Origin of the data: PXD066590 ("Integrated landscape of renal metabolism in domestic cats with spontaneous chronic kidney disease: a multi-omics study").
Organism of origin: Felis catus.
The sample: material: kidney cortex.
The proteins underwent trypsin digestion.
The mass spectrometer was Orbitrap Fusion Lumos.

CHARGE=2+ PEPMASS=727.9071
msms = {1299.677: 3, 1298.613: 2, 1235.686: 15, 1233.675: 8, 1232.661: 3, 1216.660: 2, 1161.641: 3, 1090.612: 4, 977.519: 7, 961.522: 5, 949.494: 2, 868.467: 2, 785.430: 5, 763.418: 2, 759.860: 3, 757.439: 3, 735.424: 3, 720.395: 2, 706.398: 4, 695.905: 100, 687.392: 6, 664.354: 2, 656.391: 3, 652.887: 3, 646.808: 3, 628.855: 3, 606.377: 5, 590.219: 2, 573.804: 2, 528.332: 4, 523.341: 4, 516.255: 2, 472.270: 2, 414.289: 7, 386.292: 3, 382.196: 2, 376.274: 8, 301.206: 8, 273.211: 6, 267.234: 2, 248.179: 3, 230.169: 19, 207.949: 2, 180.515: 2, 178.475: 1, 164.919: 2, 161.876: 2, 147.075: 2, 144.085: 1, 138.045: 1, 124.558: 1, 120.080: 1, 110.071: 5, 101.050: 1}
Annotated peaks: 120.080 = imm(F) | 230.169 = whole tag | 273.211 = a1 | 301.206 = b1 | 376.274 = y1 | 386.292 = a2 | 414.289 = b2 | 523.341 = y2 | 528.332 = b3 | 606.377 = y3-CH4SO | 656.391 = b4 | 695.905 = p-CH4SO++ | 735.424 = y4-CH4SO | 757.439 = a5 | 785.430 = b5 | 868.467 = b6-CH4SO | 977.519 = y6-CH4SO | 1090.612 = y7-CH4SO
Possible sequences:
- (tmt)-AINQEM(ox)FK(tmt) (99%)
Mods: a TMT 6/10/11-plex tag on the N-terminus, oxidation on M6 and a TMT 6/10/11-plex tag on K8
Formula: C59[13C]8H109N13[15N]2O18S
Precursor mass error: -0.6 ppm
Explained intensity: 65%
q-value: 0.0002
Source protein: Glycine N-acyltransferase-like protein (GLYAT, A0ABI7YFY7)
Position in protein: 161-168
Taxon: Felis catus